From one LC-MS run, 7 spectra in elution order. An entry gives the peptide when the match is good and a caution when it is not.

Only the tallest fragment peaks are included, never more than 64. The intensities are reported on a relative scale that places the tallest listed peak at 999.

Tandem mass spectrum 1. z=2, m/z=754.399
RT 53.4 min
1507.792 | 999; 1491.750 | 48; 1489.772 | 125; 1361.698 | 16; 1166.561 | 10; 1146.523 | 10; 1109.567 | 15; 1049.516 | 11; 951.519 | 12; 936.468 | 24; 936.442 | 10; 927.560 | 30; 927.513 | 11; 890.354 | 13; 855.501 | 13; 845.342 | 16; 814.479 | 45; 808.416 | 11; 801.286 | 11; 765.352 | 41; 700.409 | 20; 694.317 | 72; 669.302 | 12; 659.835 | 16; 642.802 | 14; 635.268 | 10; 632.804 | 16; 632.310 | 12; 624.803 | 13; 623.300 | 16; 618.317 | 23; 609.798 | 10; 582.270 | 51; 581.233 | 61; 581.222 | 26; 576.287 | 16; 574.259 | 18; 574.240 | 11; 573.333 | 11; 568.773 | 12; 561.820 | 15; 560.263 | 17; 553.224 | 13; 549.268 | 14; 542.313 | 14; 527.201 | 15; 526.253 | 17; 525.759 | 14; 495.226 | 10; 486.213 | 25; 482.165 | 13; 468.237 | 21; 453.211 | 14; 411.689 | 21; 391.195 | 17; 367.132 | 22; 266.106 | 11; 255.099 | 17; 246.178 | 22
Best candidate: HDNDVIAGINNVVK
Match probability: 0.99
Bond coverage: 11 of 13
Assigned peaks:
1507.792 | 999 "p"; 1491.750 | 48 "?"; 1489.772 | 125 "?"; 1361.698 | 16 "b13"; 1166.561 | 10 "?"; 1146.523 | 10 "b11-NH3"; 1109.567 | 15 "?"; 1049.516 | 11 "b10"; 951.519 | 12 "?"; 936.468 | 24 "?"; 936.442 | 10 "?"; 927.560 | 30 "y9"; 927.513 | 11 "?"; 890.354 | 13 "?"; 855.501 | 13 "?"; 845.342 | 16 "?"; 814.479 | 45 "y8"; 808.416 | 11 "?"; 801.286 | 11 "?"; 765.352 | 41 "b7"; 700.409 | 20 "?"; 694.317 | 72 "b6"; 669.302 | 12 "?"; 659.835 | 16 "?"; 642.802 | 14 "?"; 635.268 | 10 "?"; 632.804 | 16 "?"; 632.310 | 12 "?"; 624.803 | 13 "?"; 623.300 | 16 "b12-NH3^2+"; 618.317 | 23 "?"; 609.798 | 10 "?"; 582.270 | 51 "b11^2+"; 581.233 | 61 "b5"; 581.222 | 26 "?"; 576.287 | 16 "?"; 574.259 | 18 "?"; 574.240 | 11 "?"; 573.333 | 11 "y5"; 568.773 | 12 "?"; 561.820 | 15 "?"; 560.263 | 17 "?"; 553.224 | 13 "?"; 549.268 | 14 "?"; 542.313 | 14 "?"; 527.201 | 15 "?"; 526.253 | 17 "?"; 525.759 | 14 "?"; 495.226 | 10 "?"; 486.213 | 25 "?"; 482.165 | 13 "b4"; 468.237 | 21 "b9^2+"; 453.211 | 14 "?"; 411.689 | 21 "b8^2+"; 391.195 | 17 "?"; 367.132 | 22 "b3"; 266.106 | 11 "?"; 255.099 | 17 "?"; 246.178 | 22 "y2"

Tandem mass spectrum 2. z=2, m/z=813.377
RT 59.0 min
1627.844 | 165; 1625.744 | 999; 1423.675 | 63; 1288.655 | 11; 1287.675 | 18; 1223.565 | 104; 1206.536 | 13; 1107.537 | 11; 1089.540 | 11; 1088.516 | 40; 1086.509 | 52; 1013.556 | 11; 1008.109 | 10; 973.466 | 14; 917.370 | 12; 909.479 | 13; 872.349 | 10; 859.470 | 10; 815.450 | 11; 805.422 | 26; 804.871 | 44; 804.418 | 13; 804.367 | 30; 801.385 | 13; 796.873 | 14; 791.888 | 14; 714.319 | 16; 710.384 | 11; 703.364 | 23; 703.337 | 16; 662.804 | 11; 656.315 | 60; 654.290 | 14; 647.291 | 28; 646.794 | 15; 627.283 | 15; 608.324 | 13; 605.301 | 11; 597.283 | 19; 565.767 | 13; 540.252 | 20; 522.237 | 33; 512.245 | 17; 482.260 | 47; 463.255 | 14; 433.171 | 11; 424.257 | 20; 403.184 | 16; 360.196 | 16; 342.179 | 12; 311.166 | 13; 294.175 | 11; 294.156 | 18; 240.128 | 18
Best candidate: SDLSHNDFLDSTFK
Match probability: 0.99
Bond coverage: 8 of 13
Assigned peaks:
1627.844 | 165 "?"; 1625.744 | 999 "p"; 1423.675 | 63 "y12"; 1288.655 | 11 "?"; 1287.675 | 18 "?"; 1223.565 | 104 "y10"; 1206.536 | 13 "y10-NH3"; 1107.537 | 11 "?"; 1089.540 | 11 "?"; 1088.516 | 40 "?"; 1086.509 | 52 "y9"; 1013.556 | 11 "?"; 1008.109 | 10 "?"; 973.466 | 14 "?"; 917.370 | 12 "?"; 909.479 | 13 "?"; 872.349 | 10 "?"; 859.470 | 10 "?"; 815.450 | 11 "?"; 805.422 | 26 "?"; 804.871 | 44 "p-NH3^2+"; 804.418 | 13 "?"; 804.367 | 30 "p-H2O^2+"; 801.385 | 13 "?"; 796.873 | 14 "?"; 791.888 | 14 "?"; 714.319 | 16 "?"; 710.384 | 11 "y6"; 703.364 | 23 "?"; 703.337 | 16 "y12-H2O^2+"; 662.804 | 11 "?"; 656.315 | 60 "?"; 654.290 | 14 "b6"; 647.291 | 28 "y11-NH3^2+"; 646.794 | 15 "y11-H2O^2+"; 627.283 | 15 "?"; 608.324 | 13 "?"; 605.301 | 11 "?"; 597.283 | 19 "y5"; 565.767 | 13 "?"; 540.252 | 20 "?"; 522.237 | 33 "b5-H2O"; 512.245 | 17 "?"; 482.260 | 47 "y4"; 463.255 | 14 "?"; 433.171 | 11 "?"; 424.257 | 20 "?"; 403.184 | 16 "b4"; 360.196 | 16 "?"; 342.179 | 12 "?"; 311.166 | 13 "?"; 294.175 | 11 "y2"; 294.156 | 18 "?"; 240.128 | 18 "?"

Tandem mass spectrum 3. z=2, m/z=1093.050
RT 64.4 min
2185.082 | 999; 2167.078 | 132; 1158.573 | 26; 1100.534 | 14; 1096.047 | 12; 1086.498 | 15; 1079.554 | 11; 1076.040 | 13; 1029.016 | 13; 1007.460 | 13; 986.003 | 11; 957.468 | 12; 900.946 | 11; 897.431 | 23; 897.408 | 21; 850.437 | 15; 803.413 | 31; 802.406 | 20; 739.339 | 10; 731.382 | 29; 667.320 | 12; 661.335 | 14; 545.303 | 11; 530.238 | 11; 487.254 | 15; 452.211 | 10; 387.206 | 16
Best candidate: QSGLTQNNALDQIAADQIER
Match probability: 0.90
Bond coverage: 5 of 19
Assigned peaks:
2185.082 | 999 "p"; 2167.078 | 132 "?"; 1158.573 | 26 "y10"; 1100.534 | 14 "?"; 1096.047 | 12 "?"; 1086.498 | 15 "?"; 1079.554 | 11 "?"; 1076.040 | 13 "?"; 1029.016 | 13 "y19^2+"; 1007.460 | 13 "?"; 986.003 | 11 "?"; 957.468 | 12 "?"; 900.946 | 11 "?"; 897.431 | 23 "?"; 897.408 | 21 "b9-NH3"; 850.437 | 15 "?"; 803.413 | 31 "?"; 802.406 | 20 "y7"; 739.339 | 10 "?"; 731.382 | 29 "?"; 667.320 | 12 "?"; 661.335 | 14 "?"; 545.303 | 11 "y4"; 530.238 | 11 "?"; 487.254 | 15 "b5"; 452.211 | 10 "?"; 387.206 | 16 "?"

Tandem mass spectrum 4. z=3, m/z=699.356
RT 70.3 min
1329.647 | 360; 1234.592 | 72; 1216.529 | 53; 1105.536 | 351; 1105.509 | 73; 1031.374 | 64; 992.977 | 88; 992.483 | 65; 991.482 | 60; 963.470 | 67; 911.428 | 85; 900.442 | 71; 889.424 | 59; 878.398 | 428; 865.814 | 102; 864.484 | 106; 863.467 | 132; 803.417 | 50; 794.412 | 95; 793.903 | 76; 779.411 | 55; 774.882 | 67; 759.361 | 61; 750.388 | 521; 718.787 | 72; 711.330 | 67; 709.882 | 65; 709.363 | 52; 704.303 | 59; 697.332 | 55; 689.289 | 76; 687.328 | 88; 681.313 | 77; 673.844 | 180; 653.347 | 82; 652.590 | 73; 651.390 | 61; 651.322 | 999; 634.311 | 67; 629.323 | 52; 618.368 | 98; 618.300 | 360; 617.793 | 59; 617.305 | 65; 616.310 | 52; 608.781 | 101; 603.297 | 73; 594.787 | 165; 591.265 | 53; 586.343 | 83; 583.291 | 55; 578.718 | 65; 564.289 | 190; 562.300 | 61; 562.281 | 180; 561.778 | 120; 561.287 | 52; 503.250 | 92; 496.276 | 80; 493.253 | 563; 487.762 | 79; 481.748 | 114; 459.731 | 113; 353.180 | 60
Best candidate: GLRSEGDYINQLVSAGNFR
Match probability: 0.99
Bond coverage: 9 of 18
Assigned peaks:
1329.647 | 360 "b12-NH3"; 1234.592 | 72 "?"; 1216.529 | 53 "?"; 1105.536 | 351 "b10"; 1105.509 | 73 "?"; 1031.374 | 64 "?"; 992.977 | 88 "?"; 992.483 | 65 "b9 iso1"; 991.482 | 60 "b9"; 963.470 | 67 "y17^2+"; 911.428 | 85 "?"; 900.442 | 71 "?"; 889.424 | 59 "?"; 878.398 | 428 "b8"; 865.814 | 102 "?"; 864.484 | 106 "?"; 863.467 | 132 "y8"; 803.417 | 50 "?"; 794.412 | 95 "b15-NH3^2+ iso1"; 793.903 | 76 "b15-NH3^2+"; 779.411 | 55 "?"; 774.882 | 67 "?"; 759.361 | 61 "?"; 750.388 | 521 "y7"; 718.787 | 72 "?"; 711.330 | 67 "?"; 709.882 | 65 "?"; 709.363 | 52 "?"; 704.303 | 59 "?"; 697.332 | 55 "b7-H2O"; 689.289 | 76 "?"; 687.328 | 88 "?"; 681.313 | 77 "?"; 673.844 | 180 "b12^2+"; 653.347 | 82 "?"; 652.590 | 73 "?"; 651.390 | 61 "?"; 651.322 | 999 "y6"; 634.311 | 67 "?"; 629.323 | 52 "?"; 618.368 | 98 "?"; 618.300 | 360 "?"; 617.793 | 59 "?"; 617.305 | 65 "b11^2+"; 616.310 | 52 "?"; 608.781 | 101 "b11-NH3^2+"; 603.297 | 73 "?"; 594.787 | 165 "?"; 591.265 | 53 "?"; 586.343 | 83 "?"; 583.291 | 55 "b6-NH3"; 578.718 | 65 "?"; 564.289 | 190 "y5"; 562.300 | 61 "?"; 562.281 | 180 "?"; 561.778 | 120 "?"; 561.287 | 52 "?"; 503.250 | 92 "?"; 496.276 | 80 "y9^2+"; 493.253 | 563 "y4"; 487.762 | 79 "y9-NH3^2+"; 481.748 | 114 "?"; 459.731 | 113 "?"; 353.180 | 60 "?"

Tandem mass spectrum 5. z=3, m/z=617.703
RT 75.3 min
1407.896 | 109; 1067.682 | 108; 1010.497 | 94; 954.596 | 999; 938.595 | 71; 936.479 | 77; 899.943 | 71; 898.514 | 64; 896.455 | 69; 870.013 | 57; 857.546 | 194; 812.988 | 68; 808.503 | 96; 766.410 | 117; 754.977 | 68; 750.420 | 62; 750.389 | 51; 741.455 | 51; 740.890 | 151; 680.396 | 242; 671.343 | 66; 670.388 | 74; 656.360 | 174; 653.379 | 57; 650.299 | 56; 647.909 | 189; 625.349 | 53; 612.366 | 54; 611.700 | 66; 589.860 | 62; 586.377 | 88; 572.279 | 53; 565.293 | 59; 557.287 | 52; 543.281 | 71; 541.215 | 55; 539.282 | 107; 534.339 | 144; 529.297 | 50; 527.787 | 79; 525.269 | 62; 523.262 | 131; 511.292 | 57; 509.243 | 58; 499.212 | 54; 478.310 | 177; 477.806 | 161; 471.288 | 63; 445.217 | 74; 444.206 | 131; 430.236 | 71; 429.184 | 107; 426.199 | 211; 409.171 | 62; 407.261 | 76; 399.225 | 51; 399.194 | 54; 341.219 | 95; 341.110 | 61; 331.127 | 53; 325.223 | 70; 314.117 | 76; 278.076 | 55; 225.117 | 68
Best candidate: INDTIVQLPAAIDVLKK
Match probability: 0.90
Bond coverage: 7 of 16
Assigned peaks:
1407.896 | 109 "y13"; 1067.682 | 108 "y10"; 1010.497 | 94 "?"; 954.596 | 999 "y9"; 938.595 | 71 "?"; 936.479 | 77 "?"; 899.943 | 71 "?"; 898.514 | 64 "?"; 896.455 | 69 "?"; 870.013 | 57 "?"; 857.546 | 194 "y8"; 812.988 | 68 "?"; 808.503 | 96 "?"; 766.410 | 117 "b7-H2O"; 754.977 | 68 "y14^2+"; 750.420 | 62 "?"; 750.389 | 51 "?"; 741.455 | 51 "?"; 740.890 | 151 "?"; 680.396 | 242 "?"; 671.343 | 66 "?"; 670.388 | 74 "?"; 656.360 | 174 "b6"; 653.379 | 57 "?"; 650.299 | 56 "?"; 647.909 | 189 "y12^2+"; 625.349 | 53 "?"; 612.366 | 54 "?"; 611.700 | 66 "p-H2O^3+"; 589.860 | 62 "y11-NH3^2+"; 586.377 | 88 "?"; 572.279 | 53 "?"; 565.293 | 59 "?"; 557.287 | 52 "b5"; 543.281 | 71 "?"; 541.215 | 55 "?"; 539.282 | 107 "b5-H2O"; 534.339 | 144 "y10^2+"; 529.297 | 50 "a5"; 527.787 | 79 "?"; 525.269 | 62 "?"; 523.262 | 131 "?"; 511.292 | 57 "?"; 509.243 | 58 "?"; 499.212 | 54 "?"; 478.310 | 177 "y9^2+ iso1"; 477.806 | 161 "y9^2+"; 471.288 | 63 "?"; 445.217 | 74 "?"; 444.206 | 131 "b4"; 430.236 | 71 "?"; 429.184 | 107 "?"; 426.199 | 211 "b4-H2O"; 409.171 | 62 "?"; 407.261 | 76 "?"; 399.225 | 51 "internal-AIDV"; 399.194 | 54 "?"; 341.219 | 95 "internal-IVQ"; 341.110 | 61 "?"; 331.127 | 53 "internal-NDT"; 325.223 | 70 "?"; 314.117 | 76 "?"; 278.076 | 55 "?"; 225.117 | 68 "?"

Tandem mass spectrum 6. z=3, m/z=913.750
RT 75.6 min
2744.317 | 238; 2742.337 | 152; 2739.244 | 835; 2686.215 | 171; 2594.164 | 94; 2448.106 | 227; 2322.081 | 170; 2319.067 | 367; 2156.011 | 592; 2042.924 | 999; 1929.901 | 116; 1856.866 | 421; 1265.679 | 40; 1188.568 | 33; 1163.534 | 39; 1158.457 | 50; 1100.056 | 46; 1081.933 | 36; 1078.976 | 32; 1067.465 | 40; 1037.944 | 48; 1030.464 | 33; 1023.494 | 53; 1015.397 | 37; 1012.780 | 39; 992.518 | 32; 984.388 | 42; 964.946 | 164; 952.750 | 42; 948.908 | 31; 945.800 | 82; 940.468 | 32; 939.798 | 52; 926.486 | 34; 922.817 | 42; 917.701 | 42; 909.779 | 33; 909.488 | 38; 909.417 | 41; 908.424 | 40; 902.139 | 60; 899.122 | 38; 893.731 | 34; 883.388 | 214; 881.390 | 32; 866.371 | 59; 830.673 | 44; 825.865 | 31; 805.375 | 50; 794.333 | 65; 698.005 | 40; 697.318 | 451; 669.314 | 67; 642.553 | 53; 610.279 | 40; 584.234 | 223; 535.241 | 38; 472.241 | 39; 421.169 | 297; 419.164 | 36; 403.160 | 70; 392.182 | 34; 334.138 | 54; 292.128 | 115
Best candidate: SGFEYLDAPLGC[Carbamidomethyl]TGHNSC[Carbamidomethyl]PVWMLK
Match probability: 0.60
Assigned peaks:
2744.317 | 238 "?"; 2742.337 | 152 "?"; 2739.244 | 835 "p"; 2686.215 | 171 "?"; 2594.164 | 94 "?"; 2448.106 | 227 "y21"; 2322.081 | 170 "?"; 2319.067 | 367 "y20"; 2156.011 | 592 "y19"; 2042.924 | 999 "y18"; 1929.901 | 116 "?"; 1856.866 | 421 "y16"; 1265.679 | 40 "?"; 1188.568 | 33 "?"; 1163.534 | 39 "?"; 1158.457 | 50 "?"; 1100.056 | 46 "?"; 1081.933 | 36 "?"; 1078.976 | 32 "?"; 1067.465 | 40 "?"; 1037.944 | 48 "?"; 1030.464 | 33 "?"; 1023.494 | 53 "?"; 1015.397 | 37 "?"; 1012.780 | 39 "?"; 992.518 | 32 "?"; 984.388 | 42 "?"; 964.946 | 164 "?"; 952.750 | 42 "?"; 948.908 | 31 "?"; 945.800 | 82 "?"; 940.468 | 32 "?"; 939.798 | 52 "?"; 926.486 | 34 "?"; 922.817 | 42 "?"; 917.701 | 42 "?"; 909.779 | 33 "?"; 909.488 | 38 "?"; 909.417 | 41 "?"; 908.424 | 40 "?"; 902.139 | 60 "?"; 899.122 | 38 "?"; 893.731 | 34 "?"; 883.388 | 214 "b8"; 881.390 | 32 "?"; 866.371 | 59 "?"; 830.673 | 44 "?"; 825.865 | 31 "?"; 805.375 | 50 "?"; 794.333 | 65 "b7-H2O"; 698.005 | 40 "?"; 697.318 | 451 "b6"; 669.314 | 67 "?"; 642.553 | 53 "?"; 610.279 | 40 "?"; 584.234 | 223 "b5"; 535.241 | 38 "?"; 472.241 | 39 "?"; 421.169 | 297 "b4"; 419.164 | 36 "?"; 403.160 | 70 "b4-H2O"; 392.182 | 34 "internal-YLD"; 334.138 | 54 "internal-GFE"; 292.128 | 115 "b3"

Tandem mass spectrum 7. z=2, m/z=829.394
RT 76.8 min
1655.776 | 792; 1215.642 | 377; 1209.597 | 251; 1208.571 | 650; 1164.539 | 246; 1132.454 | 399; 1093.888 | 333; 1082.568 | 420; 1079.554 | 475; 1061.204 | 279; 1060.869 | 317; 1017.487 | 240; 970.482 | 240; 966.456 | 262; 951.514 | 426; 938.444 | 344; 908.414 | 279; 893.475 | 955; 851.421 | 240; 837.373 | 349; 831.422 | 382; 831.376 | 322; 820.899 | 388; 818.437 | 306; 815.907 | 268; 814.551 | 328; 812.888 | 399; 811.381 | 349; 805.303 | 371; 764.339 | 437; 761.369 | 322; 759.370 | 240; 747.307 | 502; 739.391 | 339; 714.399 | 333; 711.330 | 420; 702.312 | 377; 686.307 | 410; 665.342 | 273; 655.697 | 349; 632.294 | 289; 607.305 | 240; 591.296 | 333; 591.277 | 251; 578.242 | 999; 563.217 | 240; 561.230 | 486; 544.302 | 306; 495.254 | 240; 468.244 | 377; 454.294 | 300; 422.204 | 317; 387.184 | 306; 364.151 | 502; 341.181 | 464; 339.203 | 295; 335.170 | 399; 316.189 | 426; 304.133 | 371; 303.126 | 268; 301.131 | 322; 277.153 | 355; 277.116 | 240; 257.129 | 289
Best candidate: TNSFEWGIDLNFSK
Match probability: 0.90
Bond coverage: 5 of 13
Assigned peaks:
1655.776 | 792 "?"; 1215.642 | 377 "?"; 1209.597 | 251 "?"; 1208.571 | 650 "y10"; 1164.539 | 246 "?"; 1132.454 | 399 "?"; 1093.888 | 333 "?"; 1082.568 | 420 "?"; 1079.554 | 475 "y9"; 1061.204 | 279 "?"; 1060.869 | 317 "?"; 1017.487 | 240 "?"; 970.482 | 240 "?"; 966.456 | 262 "?"; 951.514 | 426 "?"; 938.444 | 344 "?"; 908.414 | 279 "?"; 893.475 | 955 "y8"; 851.421 | 240 "?"; 837.373 | 349 "?"; 831.422 | 382 "?"; 831.376 | 322 "?"; 820.899 | 388 "p-NH3^2+"; 818.437 | 306 "y7-H2O"; 815.907 | 268 "?"; 814.551 | 328 "?"; 812.888 | 399 "?"; 811.381 | 349 "?"; 805.303 | 371 "b7-NH3"; 764.339 | 437 "?"; 761.369 | 322 "?"; 759.370 | 240 "?"; 747.307 | 502 "b6-H2O"; 739.391 | 339 "?"; 714.399 | 333 "?"; 711.330 | 420 "?"; 702.312 | 377 "?"; 686.307 | 410 "?"; 665.342 | 273 "?"; 655.697 | 349 "?"; 632.294 | 289 "?"; 607.305 | 240 "?"; 591.296 | 333 "?"; 591.277 | 251 "?"; 578.242 | 999 "?"; 563.217 | 240 "?"; 561.230 | 486 "b5-H2O"; 544.302 | 306 "?"; 495.254 | 240 "y4"; 468.244 | 377 "?"; 454.294 | 300 "?"; 422.204 | 317 "?"; 387.184 | 306 "?"; 364.151 | 502 "?"; 341.181 | 464 "?"; 339.203 | 295 "?"; 335.170 | 399 "?"; 316.189 | 426 "?"; 304.133 | 371 "?"; 303.126 | 268 "b3"; 301.131 | 322 "?"; 277.153 | 355 "?"; 277.116 | 240 "?"; 257.129 | 289 "?"

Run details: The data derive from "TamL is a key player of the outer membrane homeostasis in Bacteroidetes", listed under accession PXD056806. Biological source: Flavobacterium johnsoniae. The sample: medium: CYE medium. Protein digestion was performed with trypsin. Which instrument? timsTOF Pro.